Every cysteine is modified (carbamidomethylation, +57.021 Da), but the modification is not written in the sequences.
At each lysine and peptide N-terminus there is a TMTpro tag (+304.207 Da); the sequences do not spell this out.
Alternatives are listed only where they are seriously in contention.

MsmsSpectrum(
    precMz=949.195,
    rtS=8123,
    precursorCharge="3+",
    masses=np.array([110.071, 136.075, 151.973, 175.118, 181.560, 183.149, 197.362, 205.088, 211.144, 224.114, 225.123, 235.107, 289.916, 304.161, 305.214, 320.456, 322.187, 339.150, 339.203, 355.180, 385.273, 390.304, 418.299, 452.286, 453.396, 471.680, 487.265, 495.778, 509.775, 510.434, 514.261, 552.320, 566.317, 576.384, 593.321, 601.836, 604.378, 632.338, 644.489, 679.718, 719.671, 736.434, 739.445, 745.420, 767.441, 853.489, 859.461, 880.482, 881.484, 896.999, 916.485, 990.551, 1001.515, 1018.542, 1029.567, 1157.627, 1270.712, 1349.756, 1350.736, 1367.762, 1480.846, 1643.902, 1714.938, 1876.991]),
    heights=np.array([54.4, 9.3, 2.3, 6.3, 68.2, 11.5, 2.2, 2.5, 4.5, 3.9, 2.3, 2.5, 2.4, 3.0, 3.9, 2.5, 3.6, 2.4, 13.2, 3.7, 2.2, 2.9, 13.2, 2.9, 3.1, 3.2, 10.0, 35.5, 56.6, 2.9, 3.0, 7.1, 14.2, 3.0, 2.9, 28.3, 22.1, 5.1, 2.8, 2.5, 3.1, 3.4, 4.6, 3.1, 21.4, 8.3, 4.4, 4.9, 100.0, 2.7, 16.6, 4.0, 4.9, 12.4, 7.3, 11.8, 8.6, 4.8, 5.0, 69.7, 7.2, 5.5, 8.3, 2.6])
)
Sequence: LWYNHIAYIPIQIGNLTNLER
Conf.: near certain, 99%
PTMs: only the fixed ones | Chemical formula: C127[13C]7H206N32[15N]2O34 | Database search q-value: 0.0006 | Protein match: Volume-regulated anion channel subunit LRRC8A (LRRC8A, Q8IWT6) | Organism: Homo sapiens | Observed mass: 2844.563 Da
Annotation: 110.071 H immonium, 136.075 Y immonium, 175.118 y1+, 183.149 internal IP-CO, 211.144 internal IP, 235.107 internal AY, 304.161 y2+, 305.214 tag ion, 322.187 internal HIA, 339.203 internal PIQ, 390.304 a1+, 418.299 b1+, 452.286 internal IPIQ, 509.775 b5++, 514.261 y4-NH3+, 566.317 b6++, 576.384 a2+, 593.321 b7-NH3++, 601.836 b7++, 604.378 b2+, 632.338 y5+, 739.445 a3+, 745.420 y6+, 767.441 b3+, 853.489 a4+, 859.461 y7+, 881.484 b4+, 916.485 y8+, 990.551 a5+, 1001.515 b5-NH3+, 1018.542 b5+, 1029.567 y9+, 1157.627 y10+, 1270.712 y11+, 1349.756 y12-H2O+, 1350.736 y12-NH3+, 1367.762 y12+, 1480.846 y13+, 1643.902 y14+, 1714.938 y15+

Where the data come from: The sample originates from Homo sapiens. Experimental condition: strain: HEK293T; material: cell lysate; extract: DBIA-labelled cysteine peptides, streptavidin enrichment. Protein digestion was performed with trypsin. Instrument used: Orbitrap Eclipse. Fragmentation used: HCD.